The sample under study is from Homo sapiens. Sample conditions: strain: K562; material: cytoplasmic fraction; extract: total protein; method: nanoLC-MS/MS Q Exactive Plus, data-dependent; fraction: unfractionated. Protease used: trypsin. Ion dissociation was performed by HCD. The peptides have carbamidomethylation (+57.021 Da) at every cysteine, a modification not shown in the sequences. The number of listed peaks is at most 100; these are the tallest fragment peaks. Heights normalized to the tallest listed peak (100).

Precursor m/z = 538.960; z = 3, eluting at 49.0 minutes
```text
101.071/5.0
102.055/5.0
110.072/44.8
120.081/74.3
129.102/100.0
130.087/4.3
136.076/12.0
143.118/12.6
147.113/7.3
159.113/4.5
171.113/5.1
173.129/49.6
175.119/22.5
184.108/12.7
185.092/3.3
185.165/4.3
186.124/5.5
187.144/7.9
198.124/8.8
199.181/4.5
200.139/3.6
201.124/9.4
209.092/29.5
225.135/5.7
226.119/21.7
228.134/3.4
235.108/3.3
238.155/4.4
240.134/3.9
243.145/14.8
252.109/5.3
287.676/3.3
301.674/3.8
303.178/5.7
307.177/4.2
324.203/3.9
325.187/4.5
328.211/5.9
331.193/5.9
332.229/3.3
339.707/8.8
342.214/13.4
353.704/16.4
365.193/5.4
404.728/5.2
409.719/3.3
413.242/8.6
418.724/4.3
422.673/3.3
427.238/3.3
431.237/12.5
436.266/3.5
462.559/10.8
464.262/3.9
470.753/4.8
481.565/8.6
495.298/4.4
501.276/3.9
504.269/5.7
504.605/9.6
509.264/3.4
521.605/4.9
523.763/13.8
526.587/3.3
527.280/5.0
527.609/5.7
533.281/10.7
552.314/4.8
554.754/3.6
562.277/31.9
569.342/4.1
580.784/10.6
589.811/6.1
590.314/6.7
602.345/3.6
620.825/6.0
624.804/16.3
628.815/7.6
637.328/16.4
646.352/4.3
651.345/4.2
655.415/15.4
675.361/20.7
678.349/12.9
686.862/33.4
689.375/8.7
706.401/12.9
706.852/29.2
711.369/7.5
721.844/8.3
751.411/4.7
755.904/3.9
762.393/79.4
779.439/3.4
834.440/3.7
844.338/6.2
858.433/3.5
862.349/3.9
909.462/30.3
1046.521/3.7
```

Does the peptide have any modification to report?
Nope.

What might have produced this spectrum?
1) NKVLNHFSIMQQR (confidence 90%)

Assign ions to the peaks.
imm Q 101.07, imm H 110.07, imm F 120.08, int. SI-CO 173.13, y1 175.12, int. LN-CO 200.14, int. SI 201.12, b2-H2O 225.14, b2-NH3 226.12, int. LN 228.13, int. FS 235.11, b2 243.15, int. NH 252.11, y2 303.18, b3-H2O 324.20, b3-NH3 325.19, b3 342.21, b6^2+ 353.70, int. LNH 365.19, b7-NH3^2+ 418.72, b7^2+ 427.24, y3 431.24, int. VLNH 464.26, b8^2+ 470.75, y8^2+ 523.76, prec-NH3^3+ 533.28, b5-NH3 552.31, y4 562.28, b5 569.34, y9^2+ 580.78, y10-NH3^2+ 628.82, y10^2+ 637.33, y5 675.36, y11-NH3^2+ 678.35, y11^2+ 686.86, b6-NH3 689.38, b6 706.40, y6 762.39, y7 909.46, y8 1046.52

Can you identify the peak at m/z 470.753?
m/z 470.753 is b8^2+: the first 8 residues (NKVLNHFS), charge 2+.

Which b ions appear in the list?
b2, b3, b5, b6, b7 and b8.